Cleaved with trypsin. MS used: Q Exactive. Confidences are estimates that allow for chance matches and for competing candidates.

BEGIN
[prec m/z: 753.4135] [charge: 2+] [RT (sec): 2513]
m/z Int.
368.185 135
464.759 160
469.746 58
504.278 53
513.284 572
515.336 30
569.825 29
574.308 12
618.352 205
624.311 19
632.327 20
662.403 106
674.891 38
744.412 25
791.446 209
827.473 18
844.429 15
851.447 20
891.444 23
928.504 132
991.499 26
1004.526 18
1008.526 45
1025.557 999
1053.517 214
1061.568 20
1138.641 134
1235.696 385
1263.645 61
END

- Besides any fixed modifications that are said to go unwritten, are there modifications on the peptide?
  Yes, it bears formylation on the N-terminus.

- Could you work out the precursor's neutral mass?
  1504.812 Da = 2 × (m/z − 1.00728).

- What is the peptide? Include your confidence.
  (fo)-EIPLPHEFILNR
Confidence: 90%

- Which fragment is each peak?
  515.336 y4; 662.403 y5; 791.446 y6; 928.504 y7; 464.759 y7++; 1025.557 y8; 513.284 y8++; 1138.641 y9; 569.825 y9++; 1235.696 y10; 618.352 y10++; 674.891 y11++; 368.185 b3; 844.429 b7; 991.499 b8; 1008.526 y8-NH3; 504.278 y8-H2O++; 744.412 p-H2O++

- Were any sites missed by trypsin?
  There are none.

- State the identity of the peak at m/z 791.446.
  Assignment for m/z 791.446: y6, i.e. the last 6 residues (EFILNR), charge 1+.

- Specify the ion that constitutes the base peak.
  The signal at m/z 1025.557 corresponds to y8, namely the last 8 residues (PHEFILNR), charge 1+.

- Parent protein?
  Photosystem I P700 chlorophyll a apoprotein A1 (psaA, P56766), residues 233 to 244; the same sequence is also encoded elsewhere (other genes: 1).